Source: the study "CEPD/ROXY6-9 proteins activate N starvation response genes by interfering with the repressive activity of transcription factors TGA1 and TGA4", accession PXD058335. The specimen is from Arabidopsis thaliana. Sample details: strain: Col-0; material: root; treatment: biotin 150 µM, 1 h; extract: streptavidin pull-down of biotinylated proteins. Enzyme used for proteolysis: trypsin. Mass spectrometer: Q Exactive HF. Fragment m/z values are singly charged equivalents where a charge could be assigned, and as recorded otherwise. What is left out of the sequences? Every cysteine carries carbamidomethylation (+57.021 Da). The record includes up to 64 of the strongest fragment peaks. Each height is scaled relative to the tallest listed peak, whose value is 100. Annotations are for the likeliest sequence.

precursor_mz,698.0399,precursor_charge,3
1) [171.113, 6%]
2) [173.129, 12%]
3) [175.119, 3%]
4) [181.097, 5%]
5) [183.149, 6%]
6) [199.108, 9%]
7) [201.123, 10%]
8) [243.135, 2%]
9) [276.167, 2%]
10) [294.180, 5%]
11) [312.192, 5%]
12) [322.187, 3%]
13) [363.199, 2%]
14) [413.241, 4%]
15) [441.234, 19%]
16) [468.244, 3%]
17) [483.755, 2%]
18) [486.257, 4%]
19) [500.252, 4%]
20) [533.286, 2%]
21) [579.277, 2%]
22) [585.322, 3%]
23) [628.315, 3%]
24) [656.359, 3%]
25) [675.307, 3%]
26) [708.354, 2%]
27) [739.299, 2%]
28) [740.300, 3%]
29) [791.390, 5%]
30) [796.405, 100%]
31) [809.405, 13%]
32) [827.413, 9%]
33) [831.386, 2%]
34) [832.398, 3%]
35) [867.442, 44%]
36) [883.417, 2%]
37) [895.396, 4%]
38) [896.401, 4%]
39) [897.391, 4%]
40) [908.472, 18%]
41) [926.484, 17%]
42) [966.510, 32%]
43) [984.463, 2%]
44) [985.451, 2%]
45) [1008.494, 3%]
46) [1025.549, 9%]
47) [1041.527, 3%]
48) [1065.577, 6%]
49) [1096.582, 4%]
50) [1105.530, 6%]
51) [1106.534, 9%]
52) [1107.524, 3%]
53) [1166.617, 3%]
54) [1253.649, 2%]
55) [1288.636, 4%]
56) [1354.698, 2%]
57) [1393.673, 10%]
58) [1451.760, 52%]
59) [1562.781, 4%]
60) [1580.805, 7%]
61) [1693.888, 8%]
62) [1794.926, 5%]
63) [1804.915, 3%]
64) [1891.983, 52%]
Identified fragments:
| m/z | ion |
|---|---|
| 175.119 | y1 +R |
| 276.167 | y2 +T |
| 363.199 | y3 +S |
| 500.252 | y4 +H |
| 628.315 | y5 +Q |
| 796.405 | y7 +PA |
| 867.442 | y8 +A |
| 966.510 | y9 +V |
| 483.755 | y9(2+) |
| 1065.577 | y10 +V |
| 533.286 | y10(2+) |
| 1166.617 | y11 +T |
| 1253.649 | y12 +S |
| 1354.698 | y13 +T |
| 1451.760 | y14 +P |
| 1580.805 | y15 +E |
| 1693.888 | y16 +L |
| 1794.926 | y17 +T |
| 1891.983 | y18 +P |
| 201.123 | b2 +VT |
| 926.484 | b9 |
| 1562.781 | y15-H2O |
| 908.472 | b9-H2O |
| 173.129 | a2 |
| 171.113 | internal VA |
| 181.097 | internal TP-H2O |
| 199.108 | internal TP |
| 243.135 | internal LE |
| 294.180 | internal PTL-H2O |
| 312.192 | internal PTL |
| 413.241 | internal TPTL |
| 441.234 | internal PTLE |
| 486.257 | internal PTSTV |
| 585.322 | internal PTSTVV |
What it could be:
#1 VTPTLEPTSTVVAPAQHSTR	confident, 99%
Mods: none
Chemical formula: C90H150N26O31
Calculated monoisotopic mass: 2091.0960 Da
Explained intensity: 78%
Cleavages seen: 17 of 19
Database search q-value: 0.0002